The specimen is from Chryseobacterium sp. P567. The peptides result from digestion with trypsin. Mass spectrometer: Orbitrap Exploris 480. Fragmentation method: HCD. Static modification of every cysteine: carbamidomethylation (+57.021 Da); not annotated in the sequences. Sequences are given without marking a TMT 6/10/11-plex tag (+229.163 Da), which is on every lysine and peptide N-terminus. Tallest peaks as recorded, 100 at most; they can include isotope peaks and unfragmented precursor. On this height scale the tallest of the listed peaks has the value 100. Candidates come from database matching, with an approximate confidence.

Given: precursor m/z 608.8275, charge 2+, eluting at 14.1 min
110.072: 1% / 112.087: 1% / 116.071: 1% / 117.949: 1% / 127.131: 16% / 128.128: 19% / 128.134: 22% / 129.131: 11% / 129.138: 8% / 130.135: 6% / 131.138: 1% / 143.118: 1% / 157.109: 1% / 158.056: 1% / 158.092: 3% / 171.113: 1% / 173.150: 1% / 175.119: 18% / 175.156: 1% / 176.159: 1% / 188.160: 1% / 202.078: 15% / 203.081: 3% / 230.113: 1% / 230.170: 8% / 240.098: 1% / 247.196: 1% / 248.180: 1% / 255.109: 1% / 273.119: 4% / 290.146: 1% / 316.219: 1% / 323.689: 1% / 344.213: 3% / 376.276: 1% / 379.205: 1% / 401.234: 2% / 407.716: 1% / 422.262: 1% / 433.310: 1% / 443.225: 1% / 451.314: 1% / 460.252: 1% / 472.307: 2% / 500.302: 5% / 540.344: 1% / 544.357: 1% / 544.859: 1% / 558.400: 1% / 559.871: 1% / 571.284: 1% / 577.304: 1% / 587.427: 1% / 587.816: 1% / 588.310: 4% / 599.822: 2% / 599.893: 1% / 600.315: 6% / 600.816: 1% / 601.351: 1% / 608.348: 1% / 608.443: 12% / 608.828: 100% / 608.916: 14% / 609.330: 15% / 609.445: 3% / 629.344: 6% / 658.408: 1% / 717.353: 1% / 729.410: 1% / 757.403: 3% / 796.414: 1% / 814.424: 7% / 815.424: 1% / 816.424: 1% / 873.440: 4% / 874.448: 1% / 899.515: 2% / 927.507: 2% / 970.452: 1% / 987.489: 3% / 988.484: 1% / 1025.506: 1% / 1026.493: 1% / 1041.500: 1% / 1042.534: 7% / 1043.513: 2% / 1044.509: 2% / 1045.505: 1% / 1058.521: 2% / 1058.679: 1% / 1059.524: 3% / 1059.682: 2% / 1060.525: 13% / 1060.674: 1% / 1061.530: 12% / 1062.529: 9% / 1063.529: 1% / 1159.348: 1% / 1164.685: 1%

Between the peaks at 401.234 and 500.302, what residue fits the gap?
For a gap of 99.068, the match is valine (V), with residue mass 99.068.

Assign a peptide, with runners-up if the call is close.
1. NGVEQGIDR | very high, 99%

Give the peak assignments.
112.087 = immonium R-NH3 | 127.131 = tag reporter | 128.128 = tag reporter | 128.134 = tag reporter | 129.131 = tag reporter | 129.138 = tag reporter | 130.135 = tag reporter | 131.138 = tag reporter | 143.118 = int(GI-CO) | 157.109 = y1-H2O | 158.092 = y1-NH3 | 171.113 = int(GI) | 175.119 = y1 | 230.170 = intact tag | 273.119 = y2-NH3 | 290.146 = y2 | 316.219 = a1 | 344.213 = b1 | 401.234 = b2 | 443.225 = y4-NH3 | 460.252 = y4 | 472.307 = a3 | 500.302 = b3 | 571.284 = y5-NH3 | 588.310 = y5 | 599.822 = precursor-H2O 2+ | 600.315 = precursor-NH3 2+ | 600.816 = precursor-NH3 2+ 13C | 601.351 = a4 | 608.828 = precursor 2+ | 609.330 = precursor 2+ 13C | 629.344 = b4 | 717.353 = y6 | 729.410 = a5 | 757.403 = b5 | 796.414 = b6-H2O | 814.424 = b6 | 815.424 = b6 13C | 816.424 = b6 13C2 | 873.440 = y8 | 874.448 = y8 13C | 899.515 = a7 | 927.507 = b7 | 1025.506 = b8-NH3 | 1042.534 = b8

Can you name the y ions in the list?
y1, y2, y4, y5, y6 and y8.

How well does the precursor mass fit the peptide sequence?
Error -0.5 ppm vs. calculated m/z 608.8278.

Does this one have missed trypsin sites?
No.

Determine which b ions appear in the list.
b1, b2, b3, b4, b5, b6, b7 and b8.